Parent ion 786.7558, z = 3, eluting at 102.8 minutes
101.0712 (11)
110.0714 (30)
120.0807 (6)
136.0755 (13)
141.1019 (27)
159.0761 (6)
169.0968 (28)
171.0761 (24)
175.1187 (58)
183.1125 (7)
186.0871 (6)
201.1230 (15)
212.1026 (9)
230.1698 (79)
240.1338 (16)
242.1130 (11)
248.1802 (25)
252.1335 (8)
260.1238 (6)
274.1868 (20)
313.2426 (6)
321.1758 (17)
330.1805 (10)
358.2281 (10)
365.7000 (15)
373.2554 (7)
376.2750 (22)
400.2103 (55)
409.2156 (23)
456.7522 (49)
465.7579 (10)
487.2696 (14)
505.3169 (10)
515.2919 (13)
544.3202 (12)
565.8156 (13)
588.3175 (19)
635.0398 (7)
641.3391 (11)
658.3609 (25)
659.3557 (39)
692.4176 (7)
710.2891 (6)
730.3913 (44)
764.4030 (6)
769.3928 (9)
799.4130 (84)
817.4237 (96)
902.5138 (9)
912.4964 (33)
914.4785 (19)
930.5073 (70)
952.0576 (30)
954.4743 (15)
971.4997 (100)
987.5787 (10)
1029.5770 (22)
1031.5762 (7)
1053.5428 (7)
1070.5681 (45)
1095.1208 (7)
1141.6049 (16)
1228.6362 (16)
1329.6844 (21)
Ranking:
  [+229.1629]-QETAASLVTSAVGQQNGNVVR: confident
Formula: C95[13C]4H169N30[15N]O35 | Monoisotopic mass: 2357.2502 Da | Intensity explained: 66% | Source protein: Host cell factor 1 (Hcfc1, Q61191) | Neutral mass: 2357.246 Da | Stretches of unproven order: G17-N18
What each peak is:
ion	m/z
y9+	971.4997
b6+	817.4237
b6-H2O+	799.4130
whole tag	230.1698
b7+	930.5073
y1+	175.1187
y10+	1070.5681
b5+	730.3913
b4+	659.3557
b7-H2O+	912.4964
y6+	658.3609
b8+	1029.5770
y13+	1329.6844
y2+	274.1868
y8+	914.4785
b3+	588.3175
y12+	1228.6362
y11+	1141.6049
y9-NH3+	954.4743
internal SL	201.1230
b2+	487.2696
y5+	544.3202
Imm-Q	101.0712
b4-H2O+	641.3391
internal TSA-H2O	242.1130
b1+	358.2281
y7-NH3+	769.3928
a7+	902.5138
y10-NH3+	1053.5428
y3+	373.2554
internal SL-H2O	183.1125
internal AS	159.0761
internal GQ	186.0871
internal TSA	260.1238

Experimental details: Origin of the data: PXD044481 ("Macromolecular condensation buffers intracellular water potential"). This sample is of Mus musculus origin. Lysis in urea, Lys-C/trypsin digestion, TMT10plex labelling, pooled, basic pH reverse-phase fractionation into 18 fractions, nanoLC-MS/MS on Q Exactive Plus, data-dependent acquisition. Recorded for this sample: material: primary lung fibroblasts; tmt channels: control, hypoosmotic, hyperosmotic, low temperature, high temperature (duplicates) mixed in one run. Digestion was done with trypsin. Fragmentation technique: HCD.